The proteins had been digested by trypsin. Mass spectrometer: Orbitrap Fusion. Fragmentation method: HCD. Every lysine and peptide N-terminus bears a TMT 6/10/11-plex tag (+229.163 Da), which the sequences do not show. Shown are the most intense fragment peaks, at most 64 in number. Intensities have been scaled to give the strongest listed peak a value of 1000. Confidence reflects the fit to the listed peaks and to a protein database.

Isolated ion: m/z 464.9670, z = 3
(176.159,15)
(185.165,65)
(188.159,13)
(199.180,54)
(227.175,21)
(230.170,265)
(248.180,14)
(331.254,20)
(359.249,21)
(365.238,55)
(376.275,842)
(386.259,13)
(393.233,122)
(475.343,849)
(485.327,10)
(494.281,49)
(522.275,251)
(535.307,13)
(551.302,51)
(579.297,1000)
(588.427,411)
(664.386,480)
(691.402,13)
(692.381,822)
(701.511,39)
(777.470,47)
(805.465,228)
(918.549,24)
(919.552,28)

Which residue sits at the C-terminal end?
Lysine, symbol K.

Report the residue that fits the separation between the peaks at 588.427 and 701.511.
The separation is 113.084, consistent with leucine or isoleucine (L/I) at residue mass 113.084.

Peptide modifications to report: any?
No modifications to list.

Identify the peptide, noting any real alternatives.
YEGIILVK (confidence 99%)

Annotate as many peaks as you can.
* 199.180 = internal II-CO
* 227.175 = internal II
* 230.170 = intact tag
* 359.249 = y(1)-NH3
* 365.238 = a(1)
* 376.275 = y(1)
* 393.233 = b(1)
* 475.343 = y(2)
* 494.281 = a(2)
* 522.275 = b(2)
* 551.302 = a(3)
* 579.297 = b(3)
* 588.427 = y(3)
* 664.386 = a(4)
* 692.381 = b(4)
* 701.511 = y(4)
* 777.470 = a(5)
* 805.465 = b(5)
* 918.549 = b(6)

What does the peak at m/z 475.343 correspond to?
m/z 475.343 is identified as y(2), representing the last 2 residues (VK), charge 1+.

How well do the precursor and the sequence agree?
Calculation gives m/z 464.9671, hence an error of -0.2 ppm.